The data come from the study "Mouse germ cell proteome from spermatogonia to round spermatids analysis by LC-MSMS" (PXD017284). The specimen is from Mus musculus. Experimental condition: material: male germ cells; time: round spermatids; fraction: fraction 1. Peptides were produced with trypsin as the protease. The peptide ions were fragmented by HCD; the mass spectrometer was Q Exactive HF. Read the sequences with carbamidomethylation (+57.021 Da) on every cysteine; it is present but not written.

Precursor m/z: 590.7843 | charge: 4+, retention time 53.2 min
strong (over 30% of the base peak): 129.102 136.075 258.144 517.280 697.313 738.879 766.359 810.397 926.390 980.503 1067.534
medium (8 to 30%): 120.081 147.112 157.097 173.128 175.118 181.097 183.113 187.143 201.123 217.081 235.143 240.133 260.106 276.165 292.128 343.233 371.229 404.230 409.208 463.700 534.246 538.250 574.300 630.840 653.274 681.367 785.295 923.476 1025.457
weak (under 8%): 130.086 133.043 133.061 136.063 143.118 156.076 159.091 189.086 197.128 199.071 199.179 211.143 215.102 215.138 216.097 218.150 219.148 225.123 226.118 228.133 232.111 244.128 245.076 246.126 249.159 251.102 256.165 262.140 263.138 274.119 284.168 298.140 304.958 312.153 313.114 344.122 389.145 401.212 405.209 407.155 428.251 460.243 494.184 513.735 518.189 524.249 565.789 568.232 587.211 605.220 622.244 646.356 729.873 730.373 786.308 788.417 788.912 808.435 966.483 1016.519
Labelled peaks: 136.075 immonium Y, 738.879 y12^2, 517.280 y8^2, 175.118 y1, 681.367 y11^2, 574.300 y9^2, 630.840 y10^2, 404.230 y6^2, 292.128 b2, 622.244 b5, 730.373 y12-17^2, 605.220 b5-17, 401.212 y3, 494.184 internal-DTNY, 407.155 b3, 788.912 y13^2 isotope, 729.873 y12-18^2, 460.243 y7-17^2, 788.417 y13^2, 1016.519 y8-17, 565.789 y9-17^2, 389.145 b3-18, 274.119 b2-18
Top hit: YQDTNYVDTLNPEHLRPER
Match confidence: high
Lower-ranked matches: n/a
Theoretical neutral mass: 2359.1193 Da | Precursor mass error: -4.7 ppm | Matched intensity: 28% | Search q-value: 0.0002 | Protein match: IQ motif and ankyrin repeat domain-containing protein 1 (Iqank1, Q3TYL0) | Order not fixed by the main ion series: Y1-Q2, T4-N5, P12-E13, H14-R16, P17-E18